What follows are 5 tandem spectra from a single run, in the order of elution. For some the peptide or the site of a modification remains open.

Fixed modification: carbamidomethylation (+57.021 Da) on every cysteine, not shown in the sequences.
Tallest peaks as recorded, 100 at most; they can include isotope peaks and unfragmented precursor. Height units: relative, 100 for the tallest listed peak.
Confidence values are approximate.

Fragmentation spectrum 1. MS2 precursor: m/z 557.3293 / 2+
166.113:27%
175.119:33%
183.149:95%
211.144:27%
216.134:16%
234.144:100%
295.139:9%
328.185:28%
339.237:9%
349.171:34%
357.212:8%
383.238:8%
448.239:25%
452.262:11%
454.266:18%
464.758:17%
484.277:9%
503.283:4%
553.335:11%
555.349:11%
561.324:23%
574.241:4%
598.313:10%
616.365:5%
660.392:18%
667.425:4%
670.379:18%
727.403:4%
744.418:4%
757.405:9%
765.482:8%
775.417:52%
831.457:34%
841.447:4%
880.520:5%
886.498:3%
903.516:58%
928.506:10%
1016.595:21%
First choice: PLKDVLVDSK
Confidence in the match: confident
Annotated peaks: 234.14 = y2 | 183.15 = a2 | 903.52 = y8 | 775.42 = y7 | 349.17 = y3 | 328.19 = DVL internal | 211.14 = b2 | 448.24 = y4 | 561.32 = y5 | 1016.60 = y9 | 660.39 = y6 | 454.27 = b4 | 216.13 = y2-H2O | 452.26 = y8++ | 553.34 = b5 | 757.41 = y7-H2O | 484.28 = b9++ | 339.24 = b3 | 357.21 = LKD internal | 765.48 = b7 | 880.52 = b8 | 886.50 = y8-NH3

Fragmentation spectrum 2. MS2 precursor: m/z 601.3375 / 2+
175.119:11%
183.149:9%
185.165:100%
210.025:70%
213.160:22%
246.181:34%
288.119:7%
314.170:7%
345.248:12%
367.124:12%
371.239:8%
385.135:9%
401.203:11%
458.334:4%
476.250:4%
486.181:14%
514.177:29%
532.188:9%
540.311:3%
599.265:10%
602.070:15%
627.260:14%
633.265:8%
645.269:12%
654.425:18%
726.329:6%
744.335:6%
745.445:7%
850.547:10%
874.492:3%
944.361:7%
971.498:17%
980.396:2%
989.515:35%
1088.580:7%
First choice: LVS(fo)ESAELVKV
Confidence in the match: probable
Annotated peaks: 185.17 = a2 | 989.52 = y9 | 246.18 = y2 | 213.16 = b2 | 971.50 = y9-H2O | 345.25 = y3 | 401.20 = SAEL internal | 288.12 = ESA internal | 745.45 = y7 | 1088.58 = y10 | 314.17 = AEL internal | 726.33 = b7-H2O | 744.34 = b7 | 458.33 = y4 | 874.49 = y8

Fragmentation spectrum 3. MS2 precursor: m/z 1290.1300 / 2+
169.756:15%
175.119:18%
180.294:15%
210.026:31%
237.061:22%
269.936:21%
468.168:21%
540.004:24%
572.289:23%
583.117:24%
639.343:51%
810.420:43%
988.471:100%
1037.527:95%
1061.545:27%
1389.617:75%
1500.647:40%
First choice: KGADLSKDFVQGTQDFSDTSYIR via the M+1 peak
Confidence in the match: possible
Annotated peaks: 988.47 = y8 | 1389.62 = y12 | 639.34 = y5 | 1500.65 = y13-NH3 | 1061.55 = b10 | 175.12 = y1

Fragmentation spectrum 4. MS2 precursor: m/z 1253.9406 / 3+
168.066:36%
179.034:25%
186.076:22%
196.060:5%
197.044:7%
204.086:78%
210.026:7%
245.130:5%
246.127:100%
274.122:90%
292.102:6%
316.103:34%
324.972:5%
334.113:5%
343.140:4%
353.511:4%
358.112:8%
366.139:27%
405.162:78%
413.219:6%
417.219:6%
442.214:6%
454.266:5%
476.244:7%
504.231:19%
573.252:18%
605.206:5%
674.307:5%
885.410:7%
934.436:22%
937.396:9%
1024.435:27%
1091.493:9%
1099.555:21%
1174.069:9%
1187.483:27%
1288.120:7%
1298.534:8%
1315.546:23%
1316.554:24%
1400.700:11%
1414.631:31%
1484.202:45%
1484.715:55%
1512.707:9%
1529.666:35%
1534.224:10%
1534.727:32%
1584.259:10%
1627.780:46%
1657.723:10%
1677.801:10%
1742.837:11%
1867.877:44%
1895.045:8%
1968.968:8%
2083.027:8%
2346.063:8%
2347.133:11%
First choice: CIMVSVTPAHSLDYTLTPLKDVQYSSCLCANGR via the M+3 peak
Confidence in the match: probable
Annotated peaks: 246.13 = a2 | 274.12 = b2 | 405.16 = b3 | 1867.88 = y16 | 1529.67 = y13 | 1534.73 = b27++ M+1 | 1414.63 = y12 | 1187.48 = y10 | 1024.44 = y9 | 1316.55 = y11 M+1 | 1315.55 = y11 | 934.44 = y16++ | 504.23 = b4 | 573.25 = b5-H2O | 1534.22 = b27++ | 1657.72 = y14 | 937.40 = y8 | 1298.53 = y11-NH3 | 1968.97 = b18-H2O | 417.22 = y4 | 454.27 = PLKD internal | 245.13 = IM internal

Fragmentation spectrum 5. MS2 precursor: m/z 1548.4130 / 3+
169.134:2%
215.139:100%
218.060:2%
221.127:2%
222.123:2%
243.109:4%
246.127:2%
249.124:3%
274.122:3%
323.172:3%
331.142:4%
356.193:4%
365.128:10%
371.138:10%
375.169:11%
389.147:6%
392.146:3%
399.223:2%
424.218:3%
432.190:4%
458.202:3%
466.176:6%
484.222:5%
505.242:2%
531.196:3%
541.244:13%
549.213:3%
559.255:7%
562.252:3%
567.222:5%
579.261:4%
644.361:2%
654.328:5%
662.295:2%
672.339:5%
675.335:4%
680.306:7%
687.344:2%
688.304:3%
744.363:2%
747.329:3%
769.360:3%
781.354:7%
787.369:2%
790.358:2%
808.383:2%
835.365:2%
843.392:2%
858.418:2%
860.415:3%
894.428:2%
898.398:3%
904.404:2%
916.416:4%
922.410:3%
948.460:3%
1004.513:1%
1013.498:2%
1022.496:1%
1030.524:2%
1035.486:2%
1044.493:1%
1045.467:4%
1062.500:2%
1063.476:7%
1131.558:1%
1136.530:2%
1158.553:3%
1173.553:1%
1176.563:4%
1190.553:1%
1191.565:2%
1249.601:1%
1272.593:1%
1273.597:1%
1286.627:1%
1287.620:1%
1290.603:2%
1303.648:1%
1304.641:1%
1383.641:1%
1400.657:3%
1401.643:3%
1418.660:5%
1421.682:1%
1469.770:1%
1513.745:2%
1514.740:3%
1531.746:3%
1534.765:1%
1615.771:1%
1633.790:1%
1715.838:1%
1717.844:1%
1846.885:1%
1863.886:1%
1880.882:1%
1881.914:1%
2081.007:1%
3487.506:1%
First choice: QTITFQSCPHDEAARAVLPTQMLSVDQVFVM(ox)YDSNNELIR via the M+3 peak
Confidence in the match: possible
Annotated peaks: 1063.48 = b9 | 1176.56 = b21++ | 1045.47 = b9-H2O | 898.40 = b16-H2O++ | 644.36 = y5 | 1035.49 = a9 | 1136.53 = y19-NH3++ | 808.38 = y13++ | 1013.50 = b18++ | 1615.77 = y13

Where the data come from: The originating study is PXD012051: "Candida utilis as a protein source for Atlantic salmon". organism=Salmo salar. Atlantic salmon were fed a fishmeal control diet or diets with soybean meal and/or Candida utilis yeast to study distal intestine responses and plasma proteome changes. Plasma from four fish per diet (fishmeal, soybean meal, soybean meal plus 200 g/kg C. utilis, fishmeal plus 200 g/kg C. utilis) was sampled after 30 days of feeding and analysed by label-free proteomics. Experimental condition: material: blood plasma. Enzymatic digestion was performed using trypsin. Acquisition instrument: Q Exactive.